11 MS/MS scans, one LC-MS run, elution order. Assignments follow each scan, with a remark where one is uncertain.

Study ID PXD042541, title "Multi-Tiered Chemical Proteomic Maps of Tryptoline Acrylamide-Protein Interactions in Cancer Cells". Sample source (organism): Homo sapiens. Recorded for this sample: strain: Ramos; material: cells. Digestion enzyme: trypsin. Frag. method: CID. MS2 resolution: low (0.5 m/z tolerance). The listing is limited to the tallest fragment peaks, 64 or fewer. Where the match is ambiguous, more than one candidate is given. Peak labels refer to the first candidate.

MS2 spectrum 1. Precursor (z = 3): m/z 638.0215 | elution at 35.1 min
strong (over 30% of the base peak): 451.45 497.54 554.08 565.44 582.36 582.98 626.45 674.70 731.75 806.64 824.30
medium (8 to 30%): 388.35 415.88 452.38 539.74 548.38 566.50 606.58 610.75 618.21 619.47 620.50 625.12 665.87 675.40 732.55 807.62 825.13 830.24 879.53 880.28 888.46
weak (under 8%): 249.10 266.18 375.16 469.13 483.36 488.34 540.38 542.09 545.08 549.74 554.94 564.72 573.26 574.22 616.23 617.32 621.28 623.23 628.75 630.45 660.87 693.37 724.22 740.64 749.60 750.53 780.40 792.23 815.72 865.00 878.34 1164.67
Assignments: y1+ 451.45 | y2+ 565.44 | y4+ 749.60 | y5+ 806.64 | y7++ 542.09 | y8++ 610.75 | y12++ 824.30 | y13++ 888.46 | b2+ 266.18 | b6+ 693.37 | b7+ 830.24 | b7++ 415.88 | b8++ 497.54 | b9++ 554.08 | b10++ 582.36 | b12++ 674.70 | b13++ 731.75 | y2-NH3+ 548.38 | y3-NH3+ 619.47 | b2-NH3+ 249.10 | b6-H2O+ 675.40 | y1+ M+1 452.38 | y2+ M+1 566.50 | y5+ M+1 807.62
Call: HQAQIDHYLGLANK[+304.2071], secure, 99%
Calculated monoisotopic mass: 1911.0287 Da
Matched intensity: 62%
Backbone bonds with an ion: 9 of 13
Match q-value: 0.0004
Neutral mass: 1911.043 Da

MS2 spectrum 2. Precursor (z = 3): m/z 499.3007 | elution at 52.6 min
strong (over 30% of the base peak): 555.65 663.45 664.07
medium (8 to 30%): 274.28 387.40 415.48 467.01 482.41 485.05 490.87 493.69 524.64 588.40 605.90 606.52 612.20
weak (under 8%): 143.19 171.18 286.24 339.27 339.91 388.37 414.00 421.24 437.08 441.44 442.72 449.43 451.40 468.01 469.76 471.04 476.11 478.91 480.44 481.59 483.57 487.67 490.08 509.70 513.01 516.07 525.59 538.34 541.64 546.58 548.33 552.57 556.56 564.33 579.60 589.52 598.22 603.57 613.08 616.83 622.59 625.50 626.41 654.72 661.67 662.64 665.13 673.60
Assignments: y2+ 274.28 | y3+ 387.40 | y5++ 467.01 | y6++ 524.64 | y7++ 605.90 | y8++ 663.45 | b2+ 171.18 | b3+ 286.24 | b4+ 449.43 | b5+ 564.33 | b7++ 555.65 | b8++ 612.20 | y4-H2O+ 482.41 | a2+ 143.19 | parent-H2O+++ 493.69 | y3+ M+1 388.37 | y4-H2O+ M+1 483.57
Call: GIDYDK[+304.2071]LIVR, secure, 99%
Calculated monoisotopic mass: 1494.8731 Da
Matched intensity: 47%
Backbone bonds with an ion: 6 of 9
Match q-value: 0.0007
Neutral mass: 1494.880 Da

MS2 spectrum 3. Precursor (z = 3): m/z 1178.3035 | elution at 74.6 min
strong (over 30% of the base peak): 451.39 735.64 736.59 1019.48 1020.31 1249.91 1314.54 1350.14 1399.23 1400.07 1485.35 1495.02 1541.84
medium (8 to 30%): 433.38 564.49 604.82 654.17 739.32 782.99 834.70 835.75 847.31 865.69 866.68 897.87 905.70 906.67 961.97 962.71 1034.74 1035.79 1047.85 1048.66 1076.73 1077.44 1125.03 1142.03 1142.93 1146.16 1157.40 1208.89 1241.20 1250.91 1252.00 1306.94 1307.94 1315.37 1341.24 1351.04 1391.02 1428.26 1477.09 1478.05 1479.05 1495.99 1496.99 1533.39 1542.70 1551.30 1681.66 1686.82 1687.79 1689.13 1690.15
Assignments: y1+ 451.39 | y2+ 564.49 | y4+ 735.64 | y5+ 834.70 | y6+ 905.70 | y7+ 1034.74 | y9+ 1249.91 | y12+ 1495.02 | b1+ 433.38 | b2+ 865.69 | b5+ 1208.89 | b13++ 1019.48 | b14++ 1047.85 | b16++ 1142.03 | y4+ M+1 736.59 | y5+ M+1 835.75 | b2+ M+1 866.68 | y7+ M+1 1035.79 | y9+ M+1 1250.91 | y12+ M+1 1495.99
Call: [+304.2071]-QK[+304.2071]PMN[+0.9840]VGLSETQNGGMSQEAVGNIK[+304.2071] picked at isotope +2, probable, 85% / other, outside chance, 15%
Calculated monoisotopic mass: 3529.8690 Da
Matched intensity: 37%
Backbone bonds with an ion: 12 of 24
Neutral mass: 3531.889 Da (M+2 peak)

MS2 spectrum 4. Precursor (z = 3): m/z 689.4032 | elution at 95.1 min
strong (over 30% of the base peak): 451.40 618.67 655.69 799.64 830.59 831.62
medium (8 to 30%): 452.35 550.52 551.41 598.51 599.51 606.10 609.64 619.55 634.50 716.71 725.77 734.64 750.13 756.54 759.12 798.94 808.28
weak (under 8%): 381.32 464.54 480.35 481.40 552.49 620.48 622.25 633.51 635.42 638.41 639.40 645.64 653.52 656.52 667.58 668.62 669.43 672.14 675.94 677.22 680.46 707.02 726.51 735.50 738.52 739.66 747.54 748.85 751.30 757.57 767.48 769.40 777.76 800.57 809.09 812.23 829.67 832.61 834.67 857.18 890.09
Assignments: y1+ 451.40 | y2+ 598.51 | y4+ 756.54 | y9++ 618.67 | y11++ 716.71 | b3+ 634.50 | b5+ 830.59 | b9++ 606.10 | b10++ 655.69 | b12++ 734.64 | y4-H2O+ 738.52 | y9-H2O++ 609.64 | b13++ or y13-NH3++ 808.28 | y1+ M+1 452.35 | y2+ M+1 599.51 | b3+ M+1 635.42 | y4+ M+1 757.57 | b5+ M+1 831.62
Call: [+304.2071]-ETVPVPPEGVASFK[+304.2071] picked at isotope +1, uncertain, 55% / other, uncertain, 45%
Neutral mass: 2065.188 Da (M+1 peak)

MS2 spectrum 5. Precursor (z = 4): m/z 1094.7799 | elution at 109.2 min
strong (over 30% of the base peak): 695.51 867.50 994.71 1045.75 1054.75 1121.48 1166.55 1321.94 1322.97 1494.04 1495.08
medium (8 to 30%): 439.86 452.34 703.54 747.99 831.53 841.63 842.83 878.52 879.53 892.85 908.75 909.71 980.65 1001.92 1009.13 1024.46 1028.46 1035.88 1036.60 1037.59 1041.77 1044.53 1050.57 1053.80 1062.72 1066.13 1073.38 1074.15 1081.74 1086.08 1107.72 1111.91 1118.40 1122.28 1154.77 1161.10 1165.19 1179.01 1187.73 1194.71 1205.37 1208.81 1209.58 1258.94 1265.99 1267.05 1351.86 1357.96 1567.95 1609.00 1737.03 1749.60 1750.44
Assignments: y5+ 878.52 | y5++ 439.86 | y10++ 908.75 | y14++ 1121.48 | y17++ 1265.99 | b6+ 1037.59 | b15++ 980.65
Call: [+304.2071]-QC[+57.0215]LEDSDAGASNEYDSSPAAWNK[+304.2071]EDFPWSGK[+304.2071] picked at isotope +2, outside chance, 25% / [+304.2071]-QC[+57.0215]LEDSDAGASNEYDSSPAAWN[+0.9840]K[+304.2071]EDFPWSGK[+304.2071] picked at isotope +1, outside chance, 20% / [+304.2071]-QC[+57.0215]LEDSDAGASN[+0.9840]EYDSSPAAWNK[+304.2071]EDFPWSGK[+304.2071] picked at isotope +1, outside chance, 5% / other, uncertain, 50%
Neutral mass: 4375.090 Da (M+2 peak)

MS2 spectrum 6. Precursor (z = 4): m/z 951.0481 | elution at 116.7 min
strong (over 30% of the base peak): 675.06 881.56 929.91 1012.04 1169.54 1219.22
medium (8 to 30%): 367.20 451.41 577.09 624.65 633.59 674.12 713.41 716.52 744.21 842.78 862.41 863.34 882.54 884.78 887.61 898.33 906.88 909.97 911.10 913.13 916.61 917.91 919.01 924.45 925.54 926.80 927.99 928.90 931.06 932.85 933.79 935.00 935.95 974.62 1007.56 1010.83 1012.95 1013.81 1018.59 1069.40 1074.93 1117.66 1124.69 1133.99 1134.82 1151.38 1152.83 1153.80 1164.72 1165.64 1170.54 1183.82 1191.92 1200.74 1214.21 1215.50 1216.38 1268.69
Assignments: y1+ 451.41 | y3+ 716.52 | y7+ 1152.83 | y7++ 577.09 | y9++ 842.78 | y13++ 1012.04 | y13+++ 675.06 | y14++ 1069.40 | y14+++ 713.41 | y15++ 1133.99 | y16++ 1169.54 | y17++ 1219.22 | y18++ 1268.69 | b5+ 881.56 | b8+ 1164.72 | b15-H2O++ 929.91 | b5+ M+1 882.54 | y7+ M+1 1153.80
Call: [+304.2071]-SLESC[+57.0215]PGETVVAEDPAGLK[+304.2071]VPLLLHQK[+304.2071] picked at isotope +1, secure, 99%
Calculated monoisotopic mass: 3799.1375 Da
Matched intensity: 43%
Backbone bonds with an ion: 12 of 26
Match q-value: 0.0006
Neutral mass: 3800.163 Da (M+1 peak)

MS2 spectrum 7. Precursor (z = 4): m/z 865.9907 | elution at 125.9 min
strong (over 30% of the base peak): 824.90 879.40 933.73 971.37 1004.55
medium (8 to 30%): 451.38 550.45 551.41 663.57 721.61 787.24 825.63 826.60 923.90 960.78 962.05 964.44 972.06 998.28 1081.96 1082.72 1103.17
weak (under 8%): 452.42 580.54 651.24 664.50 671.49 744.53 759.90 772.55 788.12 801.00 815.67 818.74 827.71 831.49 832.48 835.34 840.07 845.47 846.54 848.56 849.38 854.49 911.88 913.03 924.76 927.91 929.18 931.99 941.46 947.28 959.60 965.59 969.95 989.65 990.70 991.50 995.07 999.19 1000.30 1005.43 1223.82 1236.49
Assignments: y1+ 451.38 | y2+ 550.45 | y3+ 663.57 | y4+ 826.60 | y5+ 989.65 | b14++ 1081.96 | b14+++ 721.61 | b17+++ 824.90 | y1+ M+1 452.42 | y2+ M+1 551.41 | y3+ M+1 664.50 | y4+ M+1 827.71
Call: [+304.2071]-ILDESHSIDK[+304.2071]DNGEPVIYYLVK[+304.2071] picked at isotope +1, probable, 85% / other, outside chance, 15%
Calculated monoisotopic mass: 3458.9119 Da
Matched intensity: 24%
Backbone bonds with an ion: 6 of 21
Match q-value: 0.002
Neutral mass: 3459.934 Da (M+1 peak)

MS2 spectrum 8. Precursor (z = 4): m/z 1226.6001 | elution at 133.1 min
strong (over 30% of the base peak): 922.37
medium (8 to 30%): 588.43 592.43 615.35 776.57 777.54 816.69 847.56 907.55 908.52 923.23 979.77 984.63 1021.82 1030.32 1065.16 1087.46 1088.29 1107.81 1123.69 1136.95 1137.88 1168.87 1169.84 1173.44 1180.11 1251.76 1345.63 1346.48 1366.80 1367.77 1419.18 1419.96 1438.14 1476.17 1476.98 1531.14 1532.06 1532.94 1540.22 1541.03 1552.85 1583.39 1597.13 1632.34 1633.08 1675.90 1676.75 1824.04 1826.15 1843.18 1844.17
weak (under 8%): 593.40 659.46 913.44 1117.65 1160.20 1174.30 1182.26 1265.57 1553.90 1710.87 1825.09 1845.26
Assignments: y2+ 588.43 | y3+ 659.46 | y7+ 1168.87 | y12++ 816.69 | y14+ 1844.17 | y14++ 922.37 | y20++ 1265.57 | y21++ 1345.63 | y22++ 1419.18 | y24++ 1540.22 | y25++ 1597.13 | y25+++ 1065.16 | y26++ 1632.34 | y27++ 1675.90 | y27+++ 1117.65 | y35+++ 1438.14 | b3+ 592.43 | b5+ 776.57 | b6+ 907.55 | b8+ 1123.69 | b10+ 1366.80 | b11+ 1552.85 | b13+ 1710.87 | b14+ 1824.04 | b9+ or b19++ 1251.76 | y23++ or y36+++ 1476.17 | b3+ M+1 593.40 | b6+ M+1 908.52 | y7+ M+1 1169.84 | b10+ M+1 1367.77 | b11+ M+1 1553.90 | b14+ M+1 1825.09 | y14+ M+1 1845.26
Call: [+304.2071]-ATDPSMSEQDWSAIQNFC[+57.0215]EQVNTDPN[+0.9840]GPTHAPWLLAHK[+304.2071] picked at isotope +1, favoured, 80% / [+304.2071]-ATDPSMSEQDWSAIQNFC[+57.0215]EQVN[+0.9840]TDPNGPTHAPWLLAHK[+304.2071] picked at isotope +1, outside chance, 10%
Neutral mass: 4902.371 Da (M+1 peak)

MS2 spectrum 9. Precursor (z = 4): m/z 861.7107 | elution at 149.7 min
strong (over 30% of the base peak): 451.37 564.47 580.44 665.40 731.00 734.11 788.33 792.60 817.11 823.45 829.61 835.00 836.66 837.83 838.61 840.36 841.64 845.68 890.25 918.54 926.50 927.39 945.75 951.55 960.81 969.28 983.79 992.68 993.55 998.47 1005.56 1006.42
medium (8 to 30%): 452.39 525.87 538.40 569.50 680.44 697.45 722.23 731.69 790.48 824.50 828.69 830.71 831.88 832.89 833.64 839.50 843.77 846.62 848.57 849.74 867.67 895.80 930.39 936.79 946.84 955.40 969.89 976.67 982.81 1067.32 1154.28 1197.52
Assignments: y1+ 451.37 | y2+ 564.47 | y6++ 525.87 | y7++ 569.50 | y12++ 837.83 | y14++ 945.75 | b3+ 697.45 | b19++ 1197.52 | y12-H2O++ 828.69 | b12-H2O++ 832.89 | y1+ M+1 452.39
Call: [+304.2071]-DNYGLNQDLESESVNPILSPNQFLK[+304.2071] picked at isotope +1, favoured, 75% / [+304.2071]-DNYGLNQDLESESVN[+0.9840]PILSPNQFLK[+304.2071], outside chance, 10% / other, outside chance, 15%
Neutral mass: 3442.814 Da (M+1 peak)

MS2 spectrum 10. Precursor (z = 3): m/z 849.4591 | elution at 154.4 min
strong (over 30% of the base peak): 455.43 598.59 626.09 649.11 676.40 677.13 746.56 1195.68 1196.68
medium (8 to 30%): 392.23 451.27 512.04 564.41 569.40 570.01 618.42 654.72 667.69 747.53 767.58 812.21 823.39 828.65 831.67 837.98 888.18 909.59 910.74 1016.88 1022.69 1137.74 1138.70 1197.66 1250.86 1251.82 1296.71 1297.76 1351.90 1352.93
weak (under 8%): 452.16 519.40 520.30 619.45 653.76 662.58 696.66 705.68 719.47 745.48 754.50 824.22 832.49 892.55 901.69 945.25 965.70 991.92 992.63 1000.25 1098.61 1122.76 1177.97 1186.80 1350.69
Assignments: y3+ 451.27 | y4+ 564.41 | y8+ 1098.61 | y9+ 1195.68 | y9++ 598.59 | y10+ 1296.71 | y10++ 649.11 | y11++ 705.68 | b2+ 519.40 | b3+ 618.42 | b4+ 746.56 | b5+ 909.59 | b5++ 455.43 | b6+ 1022.69 | b6++ 512.04 | b7+ 1137.74 | b7++ 569.40 | b8+ 1250.86 | b8++ 626.09 | b9+ 1351.90 | b9++ 676.40 | b17++ 1186.80 | b9-H2O++ 667.69 | b3+ M+1 619.45 | b4+ M+1 747.53 | b7+ M+1 1138.70 | y9+ M+1 1196.68 | b8+ M+1 1251.82 | y10+ M+1 1297.76 | b9+ M+1 1352.93
Call: [+304.2071]-TIVQYLDLTPNQEYLFER, secure, 99%
Calculated monoisotopic mass: 2545.3389 Da
Matched intensity: 68%
Backbone bonds with an ion: 12 of 17
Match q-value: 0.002
Neutral mass: 2545.355 Da

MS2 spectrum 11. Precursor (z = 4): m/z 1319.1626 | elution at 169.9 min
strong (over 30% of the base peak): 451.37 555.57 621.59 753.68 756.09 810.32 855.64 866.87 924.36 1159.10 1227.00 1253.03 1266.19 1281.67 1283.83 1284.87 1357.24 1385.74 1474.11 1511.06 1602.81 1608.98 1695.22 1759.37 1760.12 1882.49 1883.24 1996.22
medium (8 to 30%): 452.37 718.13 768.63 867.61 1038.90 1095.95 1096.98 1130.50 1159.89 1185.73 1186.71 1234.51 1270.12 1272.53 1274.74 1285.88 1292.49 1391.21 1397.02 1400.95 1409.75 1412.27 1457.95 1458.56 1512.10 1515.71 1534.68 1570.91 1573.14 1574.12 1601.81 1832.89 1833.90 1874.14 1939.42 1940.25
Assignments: y1+ 451.37 | y3+ 621.59 | y4+ 768.63 | y5+ 855.64 | y8+ 1227.00 | y9+ 1283.83 | y10+ 1397.02 | y11+ 1511.06 | y11++ 756.09 | y22++ 1412.27 | y36+++ 1570.91 | b5++ 555.57 | b8++ 718.13 | b9++ 753.68 | b10++ 810.32 | b11++ 866.87 | b12++ 924.36 | b14++ 1038.90 | b19++ 1357.24 | b20++ 1400.95 | b21++ 1458.56 | b22++ 1515.71 | b23++ 1573.14 | b24++ 1601.81 | b25++ 1695.22 | b26++ 1759.37 | b27++ 1832.89 | b28++ 1882.49 | b29++ 1939.42 | b30++ 1996.22 | y1+ M+1 452.37 | y9+ M+1 1284.87 | y11+ M+1 1512.10
Call: [+304.2071]-TASIK[+304.2071]PEVALLDTQDMEN[+0.9840]M[+15.9949]SDDDGWEFVNLGDQQSFGIK[+304.2071], outside chance, 35% / [+304.2071]-TASIK[+304.2071]PEVALLDTQDM[+15.9949]EN[+0.9840]MSDDDGWEFVNLGDQQSFGIK[+304.2071], outside chance, 30% / [+304.2071]-TASIK[+304.2071]PEVALLDTQ[+0.9840]DMENM[+15.9949]SDDDGWEFVNLGDQQSFGIK[+304.2071], outside chance, 15% / other, outside chance, 20%
Neutral mass: 5272.621 Da